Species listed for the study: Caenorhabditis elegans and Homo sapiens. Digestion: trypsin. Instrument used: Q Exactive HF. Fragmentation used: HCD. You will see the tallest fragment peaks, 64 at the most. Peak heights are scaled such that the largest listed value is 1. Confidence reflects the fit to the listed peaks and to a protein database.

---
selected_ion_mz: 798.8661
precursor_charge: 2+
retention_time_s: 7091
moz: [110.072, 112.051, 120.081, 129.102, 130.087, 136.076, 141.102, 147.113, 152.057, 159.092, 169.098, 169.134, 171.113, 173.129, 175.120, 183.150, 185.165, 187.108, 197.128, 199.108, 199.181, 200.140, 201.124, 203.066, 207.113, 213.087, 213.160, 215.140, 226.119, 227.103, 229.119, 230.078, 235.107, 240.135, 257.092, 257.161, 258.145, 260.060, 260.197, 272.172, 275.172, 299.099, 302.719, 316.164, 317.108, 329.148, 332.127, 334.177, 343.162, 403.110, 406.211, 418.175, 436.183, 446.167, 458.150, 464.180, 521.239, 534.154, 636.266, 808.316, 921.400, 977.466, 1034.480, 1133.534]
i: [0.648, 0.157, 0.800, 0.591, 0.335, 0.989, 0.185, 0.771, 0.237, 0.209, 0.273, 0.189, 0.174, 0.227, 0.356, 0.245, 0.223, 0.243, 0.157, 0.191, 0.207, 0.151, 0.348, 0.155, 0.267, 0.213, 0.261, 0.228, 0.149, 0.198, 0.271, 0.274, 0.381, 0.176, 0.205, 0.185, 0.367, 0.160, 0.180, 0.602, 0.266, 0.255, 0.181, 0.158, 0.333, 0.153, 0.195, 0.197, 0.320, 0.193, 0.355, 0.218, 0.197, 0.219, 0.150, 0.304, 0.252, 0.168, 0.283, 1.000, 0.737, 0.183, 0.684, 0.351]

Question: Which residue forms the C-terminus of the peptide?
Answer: It is lysine (K).

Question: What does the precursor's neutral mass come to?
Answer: Neutral mass: 1595.718 Da; formula: (m/z − 1.00728) × 2.

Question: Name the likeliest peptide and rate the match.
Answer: GGDSFVLLGDDDMQK
Match probability: 0.99

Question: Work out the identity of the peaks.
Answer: y7 808.316 | immonium F 120.081 | y1 147.113 | y8 921.400 | y9 1034.480 | y1-H2O 129.102 | y2-NH3 258.145 | y3 406.211 | y1-NH3 130.087 | b4 317.108 | b5 464.180 | y5 636.266 | b3 230.078 | y2 275.172 | b4-H2O 299.099 | y4 521.239 | b5-H2O 446.167 | a5 436.183 | internal-SFV 334.177 | internal-GDDD 403.110 | y2-H2O 257.161 | internal-SFV-H2O 316.164

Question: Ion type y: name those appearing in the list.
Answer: y1, y2, y3, y4, y5, y7, y8 and y9.

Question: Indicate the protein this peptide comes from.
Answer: AbLIM_anchor domain-containing protein (C30F12.5, H2KZ48, Caenorhabditis elegans), residues 142 to 156.

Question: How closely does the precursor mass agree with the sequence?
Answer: The theoretical value, m/z 798.8641, yields a relative error of +2.4 ppm.

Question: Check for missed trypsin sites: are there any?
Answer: Zero.